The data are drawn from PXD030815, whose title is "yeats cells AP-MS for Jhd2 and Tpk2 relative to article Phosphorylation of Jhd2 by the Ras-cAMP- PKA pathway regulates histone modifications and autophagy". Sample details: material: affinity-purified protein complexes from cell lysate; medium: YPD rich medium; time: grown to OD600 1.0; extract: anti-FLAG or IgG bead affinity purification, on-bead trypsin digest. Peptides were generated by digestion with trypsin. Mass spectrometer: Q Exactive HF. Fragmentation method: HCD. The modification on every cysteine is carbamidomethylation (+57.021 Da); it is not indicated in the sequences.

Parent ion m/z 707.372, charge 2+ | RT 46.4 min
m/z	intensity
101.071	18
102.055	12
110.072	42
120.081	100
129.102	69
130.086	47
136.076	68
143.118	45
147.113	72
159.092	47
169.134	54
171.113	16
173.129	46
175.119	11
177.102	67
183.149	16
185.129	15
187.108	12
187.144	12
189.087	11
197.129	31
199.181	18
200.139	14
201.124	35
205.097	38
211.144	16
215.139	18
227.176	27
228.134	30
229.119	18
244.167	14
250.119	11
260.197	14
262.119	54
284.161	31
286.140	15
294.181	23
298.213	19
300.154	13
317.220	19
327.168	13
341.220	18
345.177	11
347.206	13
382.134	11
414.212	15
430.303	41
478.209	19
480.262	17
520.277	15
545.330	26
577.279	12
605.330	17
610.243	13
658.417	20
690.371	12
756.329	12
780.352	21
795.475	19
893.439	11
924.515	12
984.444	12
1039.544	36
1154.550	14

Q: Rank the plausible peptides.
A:
#1 GFGIDEHIDLGIK	confident

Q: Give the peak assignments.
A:
120.081: immonium F
147.113: y1
129.102: y1-H2O
177.102: a2
262.119: b3
130.086: y1-NH3
143.118: int(GI-CO)
110.072: immonium H
430.303: y4
205.097: b2
1039.544: y9
201.124: int(ID-CO)
545.330: y5
658.417: y6
317.220: y3
795.475: y7
229.119: int(ID)
605.330: y11^2
171.113: int(GI)
520.277: y9^2
286.140: int(GID)
1154.550: b11
260.197: y2
924.515: y8
984.444: b9
756.329: b7
102.055: immonium E
382.134: int(DEH)

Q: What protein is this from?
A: Large ribosomal subunit protein uL5A (RPL11A, P0C0W9), residues 103 to 115 (shared; other genes: 1).

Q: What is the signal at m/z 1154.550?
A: The m/z 1154.550 peak is b11, meaning the first 11 residues (GFGIDEHIDLG), charge 1+.

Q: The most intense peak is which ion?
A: Ion immonium F is the peak at m/z 120.081: the immonium ion of phenylalanine.